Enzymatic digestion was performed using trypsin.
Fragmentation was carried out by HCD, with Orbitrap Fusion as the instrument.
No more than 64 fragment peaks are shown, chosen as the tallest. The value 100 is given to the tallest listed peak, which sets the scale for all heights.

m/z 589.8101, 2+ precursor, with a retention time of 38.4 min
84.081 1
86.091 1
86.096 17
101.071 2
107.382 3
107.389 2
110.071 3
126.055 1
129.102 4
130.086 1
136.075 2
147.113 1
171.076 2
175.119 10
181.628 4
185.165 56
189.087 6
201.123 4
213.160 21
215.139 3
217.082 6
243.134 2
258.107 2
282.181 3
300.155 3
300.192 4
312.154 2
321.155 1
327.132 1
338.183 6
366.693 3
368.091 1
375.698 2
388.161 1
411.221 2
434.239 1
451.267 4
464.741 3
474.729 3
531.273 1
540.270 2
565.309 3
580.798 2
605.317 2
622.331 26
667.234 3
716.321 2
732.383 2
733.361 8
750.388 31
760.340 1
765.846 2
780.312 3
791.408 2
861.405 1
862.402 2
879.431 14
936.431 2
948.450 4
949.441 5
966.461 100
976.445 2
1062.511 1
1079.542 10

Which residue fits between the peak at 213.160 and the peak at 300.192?
A residue mass of 87.032, that of serine (S), matches the observed gap of 87.032.

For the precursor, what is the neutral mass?
Neutral mass: 1177.606 Da; formula: (m/z − 1.00728) × 2.

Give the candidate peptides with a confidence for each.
{"VLSEQGNLYR": 0.99}

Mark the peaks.
86.096 = imm. L/I, 101.071 = imm. Q, 136.075 = imm. Y, 175.119 = y1, 185.165 = a2, 189.087 = internal SE-28, 201.123 = internal LS, 213.160 = b2, 217.082 = internal SE, 258.107 = internal EQ, 282.181 = b3-18, 300.192 = b3, 321.155 = y2-17, 338.183 = y2, 375.698 = y6(2+), 411.221 = b4-18, 434.239 = y3-17, 451.267 = y3, 474.729 = y8-18(2+), 531.273 = y9-18(2+), 565.309 = y4, 622.331 = y5, 733.361 = y6-17, 750.388 = y6, 862.402 = y7-17, 879.431 = y7, 948.450 = y8-18, 949.441 = y8-17, 966.461 = y8, 1062.511 = y9-17, 1079.542 = y9

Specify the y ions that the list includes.
y1, y2, y3, y4, y5, y6, y7, y8 and y9.

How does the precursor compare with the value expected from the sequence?
Theory gives m/z 589.8118; the error is then -3.0 ppm.

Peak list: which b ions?
b2 and b3.

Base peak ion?
m/z 966.461, ion y8, the last 8 residues (SEQGNLYR), charge 1+.